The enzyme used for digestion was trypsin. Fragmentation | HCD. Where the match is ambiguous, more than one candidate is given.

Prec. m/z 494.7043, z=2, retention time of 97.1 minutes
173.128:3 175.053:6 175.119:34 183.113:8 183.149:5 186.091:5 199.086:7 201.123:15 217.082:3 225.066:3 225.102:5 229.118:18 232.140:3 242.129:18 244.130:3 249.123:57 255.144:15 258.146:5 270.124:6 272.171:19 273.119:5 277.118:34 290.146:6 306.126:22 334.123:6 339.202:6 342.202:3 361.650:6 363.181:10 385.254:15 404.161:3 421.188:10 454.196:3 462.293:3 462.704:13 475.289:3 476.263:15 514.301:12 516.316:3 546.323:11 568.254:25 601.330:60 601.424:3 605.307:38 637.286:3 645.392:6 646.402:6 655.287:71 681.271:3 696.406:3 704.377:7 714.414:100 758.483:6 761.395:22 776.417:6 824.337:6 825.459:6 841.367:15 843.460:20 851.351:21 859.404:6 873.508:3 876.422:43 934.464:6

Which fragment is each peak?
655.287 -> y5, 175.119 -> y1, 568.254 -> y4, 306.126 -> a2, 841.367 -> y6, 462.704 -> parent-CH4SO++, 421.188 -> y3, 290.146 -> y2, 334.123 -> b2, 270.124 -> b2-CH4SO, 824.337 -> y6-NH3, 273.119 -> y2-NH3, 404.161 -> y3-NH3

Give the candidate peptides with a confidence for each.
* M(ox)WSFMDR - high